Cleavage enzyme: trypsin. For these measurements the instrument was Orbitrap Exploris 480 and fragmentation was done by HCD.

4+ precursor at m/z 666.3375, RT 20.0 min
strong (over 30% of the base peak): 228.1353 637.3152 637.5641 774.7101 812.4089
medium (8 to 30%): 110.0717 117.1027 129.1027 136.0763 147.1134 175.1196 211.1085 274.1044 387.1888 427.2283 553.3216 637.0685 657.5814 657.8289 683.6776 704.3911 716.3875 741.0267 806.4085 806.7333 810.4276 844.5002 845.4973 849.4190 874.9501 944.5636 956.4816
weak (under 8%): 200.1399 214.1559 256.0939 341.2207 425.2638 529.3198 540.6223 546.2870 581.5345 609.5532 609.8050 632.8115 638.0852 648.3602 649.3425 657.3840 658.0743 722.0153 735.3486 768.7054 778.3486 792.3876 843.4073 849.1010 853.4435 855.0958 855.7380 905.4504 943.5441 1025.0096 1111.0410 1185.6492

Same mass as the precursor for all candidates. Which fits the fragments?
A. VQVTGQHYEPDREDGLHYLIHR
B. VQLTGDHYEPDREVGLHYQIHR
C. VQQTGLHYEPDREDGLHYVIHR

VQLTGDHYEPDREVGLHYQIHR, candidate B. Matched b and y fragment ions: 5 for A, 22 for B and 5 for C.

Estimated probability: 99%
Annotated peaks: imm H at 110.07 | imm Y at 136.08 | y1 at 175.12 | a2 at 200.14 | b2-NH3 at 211.11 | b2 at 228.14 | internal TGD-H2O at 256.09 | internal TGD at 274.10 | b3 at 341.22 | internal LTGD at 387.19 | y3 at 425.26 | y6++ at 427.23 | y13+++ at 540.62 | y4 at 553.32 | y20++++ at 609.55 | y20++++ iso1 at 609.81 | y16+++ at 683.68 | y11++ at 704.39 | y5 at 716.39 | y17+++ at 722.02 | y18+++ at 741.03 | y19+++ at 774.71 | y13++ at 810.43 | y20+++ at 812.41 | y6 at 853.44 | y21+++ at 855.10 | y14++ at 874.95 | b16++ at 905.45 | y15++ at 956.48 | y16++ at 1025.01 | y18++ at 1111.04